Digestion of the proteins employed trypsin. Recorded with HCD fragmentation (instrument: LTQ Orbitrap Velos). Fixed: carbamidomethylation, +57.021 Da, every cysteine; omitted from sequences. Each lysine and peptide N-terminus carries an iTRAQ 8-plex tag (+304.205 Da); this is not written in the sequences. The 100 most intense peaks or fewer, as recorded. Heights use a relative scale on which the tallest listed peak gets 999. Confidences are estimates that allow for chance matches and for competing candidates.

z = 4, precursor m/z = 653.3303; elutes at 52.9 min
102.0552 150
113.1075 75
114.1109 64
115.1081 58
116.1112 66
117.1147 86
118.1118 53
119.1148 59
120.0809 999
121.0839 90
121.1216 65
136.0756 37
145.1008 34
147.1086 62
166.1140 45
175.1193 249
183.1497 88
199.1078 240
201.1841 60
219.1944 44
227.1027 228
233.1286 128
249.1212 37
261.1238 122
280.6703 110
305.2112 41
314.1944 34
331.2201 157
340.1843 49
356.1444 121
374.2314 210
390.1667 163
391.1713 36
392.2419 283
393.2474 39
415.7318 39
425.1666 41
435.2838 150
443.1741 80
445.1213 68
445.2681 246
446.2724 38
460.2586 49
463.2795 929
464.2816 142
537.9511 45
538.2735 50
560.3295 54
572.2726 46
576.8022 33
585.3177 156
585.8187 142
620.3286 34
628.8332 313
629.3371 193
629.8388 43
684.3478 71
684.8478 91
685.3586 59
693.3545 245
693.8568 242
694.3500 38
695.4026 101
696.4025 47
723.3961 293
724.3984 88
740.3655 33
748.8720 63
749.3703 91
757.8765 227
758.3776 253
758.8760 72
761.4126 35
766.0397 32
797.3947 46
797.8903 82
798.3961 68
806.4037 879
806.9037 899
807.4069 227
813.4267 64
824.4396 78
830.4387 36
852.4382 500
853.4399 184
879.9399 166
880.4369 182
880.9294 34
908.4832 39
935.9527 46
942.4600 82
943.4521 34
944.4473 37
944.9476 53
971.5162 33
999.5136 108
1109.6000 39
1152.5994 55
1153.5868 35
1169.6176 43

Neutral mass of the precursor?
Take the m/z, subtract 1.00728, multiply what remains by 4, and you get 2609.292 Da.

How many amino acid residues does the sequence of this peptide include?
The peptide has 19 residues.

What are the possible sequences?
SAPYEFPEESPIEQLEERR [0.99]

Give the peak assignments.
- Imm-E, 102.0552
- reporter ion, 113.1075
- reporter ion, 114.1109
- reporter ion, 115.1081
- reporter ion, 116.1112
- reporter ion, 117.1147
- reporter ion, 118.1118
- reporter ion, 119.1148
- reporter ion, 121.1216
- Imm-Y, 136.0756
- y2(2+), 166.1140
- y1, 175.1193
- internal PE-28, 199.1078
- internal PE, 227.1027
- internal PY-28, 233.1286
- internal PY, 261.1238
- whole tag, 305.2112
- y2-17, 314.1944
- y2, 331.2201
- internal PIE, 340.1843
- internal PEE, 356.1444
- internal PYE, 390.1667
- internal PYE iso1, 391.1713
- b1, 392.2419
- b1 iso1, 393.2474
- y6(2+), 415.7318
- a2, 435.2838
- internal PEES, 443.1741
- b2-18, 445.2681
- b2-18 iso1, 446.2724
- y3, 460.2586
- b2, 463.2795
- b2 iso1, 464.2816
- y13(3+), 537.9511
- b3, 560.3295
- y4-17, 572.2726
- y9-17(2+), 576.8022
- y9(2+), 585.3177
- y9(2+) iso1, 585.8187
- y10-17(2+), 620.3286
- y10(2+), 628.8332
- y10(2+) iso1, 629.3371
- y10(2+) iso2, 629.8388
- y16(3+), 684.3478
- y11-17(2+), 684.8478
- y11-17(2+) iso1, 685.3586
- y11(2+), 693.3545
- y11(2+) iso1, 693.8568
- y11(2+) iso2, 694.3500
- a4, 695.4026
- a4 iso1, 696.4025
- b4, 723.3961
- b4 iso1, 724.3984
- y18(3+), 740.3655
- y12-18(2+), 748.8720
- y12-17(2+), 749.3703
- y12(2+), 757.8765
- y12(2+) iso1, 758.3776
- y12(2+) iso2, 758.8760
- y13-18(2+), 797.3947
- y13-17(2+), 797.8903
- y13-17(2+) iso1, 798.3961
- y13(2+), 806.4037
- y13(2+) iso1, 806.9037
- y13(2+) iso2, 807.4069
- y6-17, 813.4267
- a5, 824.4396
- y6, 830.4387
- b5, 852.4382
- b5 iso1, 853.4399
- y14(2+), 879.9399
- y14(2+) iso1, 880.4369
- y14(2+) iso2, 880.9294
- y15-17(2+), 935.9527
- y7-17, 942.4600
- y7-17 iso1, 943.4521
- y15(2+), 944.4473
- y15(2+) iso1, 944.9476
- a6, 971.5162
- b6, 999.5136
- y9-17, 1152.5994
- y9-17 iso1, 1153.5868
- y9, 1169.6176

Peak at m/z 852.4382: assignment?
The peak at m/z 852.4382 is the ion b5, which here means the first 5 residues (SAPYE), charge 1+.

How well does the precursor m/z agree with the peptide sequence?
Theoretical m/z = 653.3302, thus error = +0.2 ppm.